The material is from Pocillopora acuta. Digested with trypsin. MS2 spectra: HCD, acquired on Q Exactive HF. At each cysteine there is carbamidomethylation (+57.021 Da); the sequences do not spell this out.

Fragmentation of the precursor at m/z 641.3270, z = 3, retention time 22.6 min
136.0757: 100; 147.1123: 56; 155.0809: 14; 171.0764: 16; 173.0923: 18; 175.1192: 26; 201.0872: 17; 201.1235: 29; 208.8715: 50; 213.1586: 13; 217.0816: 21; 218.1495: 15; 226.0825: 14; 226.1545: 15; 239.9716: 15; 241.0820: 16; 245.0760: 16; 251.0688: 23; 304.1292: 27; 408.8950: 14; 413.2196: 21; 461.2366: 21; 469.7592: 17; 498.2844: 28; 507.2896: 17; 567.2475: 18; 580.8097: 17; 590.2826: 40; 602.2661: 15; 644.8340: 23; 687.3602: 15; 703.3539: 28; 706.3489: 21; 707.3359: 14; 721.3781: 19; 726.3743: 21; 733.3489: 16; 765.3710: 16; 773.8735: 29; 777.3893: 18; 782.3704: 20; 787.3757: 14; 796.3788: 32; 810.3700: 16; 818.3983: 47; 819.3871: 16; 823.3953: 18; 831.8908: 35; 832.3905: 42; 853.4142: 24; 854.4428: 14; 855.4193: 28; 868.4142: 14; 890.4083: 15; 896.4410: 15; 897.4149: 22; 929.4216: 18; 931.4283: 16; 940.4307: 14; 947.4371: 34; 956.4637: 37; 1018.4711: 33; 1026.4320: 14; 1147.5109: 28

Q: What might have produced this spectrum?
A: RKYEEFITEHEEAIK
ID confidence: 99%

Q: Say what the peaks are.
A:
m/z 147.1123: y1 +K
m/z 726.3743: y6
m/z 855.4193: y7 +E
m/z 956.4637: y8 +T
m/z 819.3871: y13^2+
m/z 706.3489: b5
m/z 853.4142: b6 +F
m/z 796.3788: b12^2+
m/z 831.8908: b13^2+ +A
m/z 590.2826: b9-17^2+
m/z 136.0757: imm. Y
m/z 832.3905: b13^2+ M+1